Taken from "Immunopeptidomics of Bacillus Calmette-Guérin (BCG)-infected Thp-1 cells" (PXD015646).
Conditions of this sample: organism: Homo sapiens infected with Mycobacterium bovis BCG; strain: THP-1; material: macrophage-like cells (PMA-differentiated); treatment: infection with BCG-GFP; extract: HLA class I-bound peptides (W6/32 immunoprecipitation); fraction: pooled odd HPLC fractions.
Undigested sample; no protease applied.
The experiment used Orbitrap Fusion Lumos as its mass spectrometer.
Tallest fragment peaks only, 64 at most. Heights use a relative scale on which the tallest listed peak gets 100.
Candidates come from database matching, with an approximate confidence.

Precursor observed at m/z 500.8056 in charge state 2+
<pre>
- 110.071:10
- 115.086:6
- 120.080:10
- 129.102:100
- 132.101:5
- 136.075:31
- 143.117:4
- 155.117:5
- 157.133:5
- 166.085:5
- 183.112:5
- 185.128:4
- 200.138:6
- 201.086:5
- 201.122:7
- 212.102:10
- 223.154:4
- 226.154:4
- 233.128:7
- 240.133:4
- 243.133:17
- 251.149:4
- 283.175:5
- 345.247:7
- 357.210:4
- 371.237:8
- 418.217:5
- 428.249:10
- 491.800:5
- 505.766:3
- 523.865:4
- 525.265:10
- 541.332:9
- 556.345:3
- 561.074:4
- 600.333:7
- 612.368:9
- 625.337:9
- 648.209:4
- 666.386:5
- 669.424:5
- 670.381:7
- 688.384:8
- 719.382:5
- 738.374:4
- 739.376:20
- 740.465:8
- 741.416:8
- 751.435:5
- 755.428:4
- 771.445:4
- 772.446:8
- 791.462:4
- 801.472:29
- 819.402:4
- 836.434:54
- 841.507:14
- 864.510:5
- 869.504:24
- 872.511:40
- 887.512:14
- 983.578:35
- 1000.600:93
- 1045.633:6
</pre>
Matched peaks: 132.101 y1+, 183.112 b2-NH3+, 200.138 b2+, 243.133 y2-H2O+, 357.210 internal-LDK, 428.249 b4+, 491.800 p-H2O++, 556.345 b5+, 669.424 b6+, 670.381 y6-H2O+, 688.384 y6+, 740.465 b7+, 801.472 y7+, 841.507 a8+, 869.504 b8+, 872.511 y8+, 1000.600 p+
Best candidate: KALDKIAEI (99%)
Modifications: none; Elemental formula: C45H81N11O14; Monoisotopic mass: 999.5964 Da; Error: +0.2 ppm; Share of listed intensity explained: 37%; Backbone bonds with an ion: 8 of 8; From protein: SAGA-associated factor 29 (SGF29, Q96ES7); Protein positions: 79-87; Observed mass: 999.597 Da; Stretches of unproven order: none